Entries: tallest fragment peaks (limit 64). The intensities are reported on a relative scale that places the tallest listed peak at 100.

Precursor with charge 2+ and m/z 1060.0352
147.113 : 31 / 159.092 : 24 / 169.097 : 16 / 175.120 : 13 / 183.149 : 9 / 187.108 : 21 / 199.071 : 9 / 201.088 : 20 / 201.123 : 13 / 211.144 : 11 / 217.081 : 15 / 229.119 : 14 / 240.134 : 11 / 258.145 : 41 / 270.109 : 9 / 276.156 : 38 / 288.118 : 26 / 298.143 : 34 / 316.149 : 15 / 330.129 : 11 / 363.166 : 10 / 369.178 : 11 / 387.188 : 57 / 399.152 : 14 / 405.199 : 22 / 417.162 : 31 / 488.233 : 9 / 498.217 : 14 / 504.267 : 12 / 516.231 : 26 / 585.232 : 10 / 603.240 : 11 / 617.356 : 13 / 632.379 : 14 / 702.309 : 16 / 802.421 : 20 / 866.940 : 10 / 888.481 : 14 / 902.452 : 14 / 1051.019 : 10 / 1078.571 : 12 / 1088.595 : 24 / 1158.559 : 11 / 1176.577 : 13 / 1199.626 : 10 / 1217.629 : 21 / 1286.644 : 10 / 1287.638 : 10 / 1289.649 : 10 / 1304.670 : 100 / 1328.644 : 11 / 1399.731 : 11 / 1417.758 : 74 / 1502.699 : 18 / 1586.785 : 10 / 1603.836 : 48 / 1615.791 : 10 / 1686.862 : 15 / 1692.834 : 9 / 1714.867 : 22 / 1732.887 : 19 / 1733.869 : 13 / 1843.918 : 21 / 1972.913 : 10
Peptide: VSEAEWLSESLRDLVEEK
ID confidence: 99%
Runners-up: none
PTMs: none
Chemical formula: C92H147N23O34
Calculated monoisotopic mass: 2118.0481 Da
Precursor mass error: +3.7 ppm
Cleavages seen: 14 of 17
Protein match: Large ribosomal subunit protein mL62 (mrpl-58, Q95QC2)
Protein's organism: Caenorhabditis elegans
Measured neutral mass: 2118.056 Da
Stretches of unproven order: V1-S2, S10-L11, R12-D13
Fragment annotation: y1 at 147.113 | y2 at 276.156 | y3 at 405.199 | y4 at 504.267 | y5 at 617.356 | y7 at 888.481 | y9 at 1088.595 | y10 at 1217.629 | y11 at 1304.670 | y12 at 1417.758 | y13 at 1603.836 | y13(2+) at 802.421 | y14 at 1732.887 | y14(2+) at 866.940 | y15(2+) at 902.452 | b2 at 187.108 | b3 at 316.149 | b4 at 387.188 | b5 at 516.231 | b6 at 702.309 | b13 at 1502.699 | b14 at 1615.791 | b15 at 1714.867 | b16 at 1843.918 | y2-H2O at 258.145 | y10-H2O at 1199.626 | y11-NH3 at 1287.638 | y12-H2O at 1399.731 | b2-H2O at 169.097 | b3-H2O at 298.143 | b4-H2O at 369.178 | b5-H2O at 498.217 | a5 at 488.233 | a15 at 1686.862 | prec-H2O(2+) at 1051.019 | SE-H2O internal at 199.071 | EA internal at 201.088 | LS internal at 201.123 | SE internal at 217.081 | DL internal at 229.119 | SEA-H2O internal at 270.109 | SEA internal at 288.118 | EAE internal at 330.129 | SEAE internal at 417.162 | immonium W at 159.092

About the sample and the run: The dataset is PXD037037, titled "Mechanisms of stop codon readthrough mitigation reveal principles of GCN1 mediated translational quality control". The study's record names Caenorhabditis elegans and Homo sapiens. Protease for the digest: trypsin. MS/MS on Q Exactive HF, fragmentation by HCD.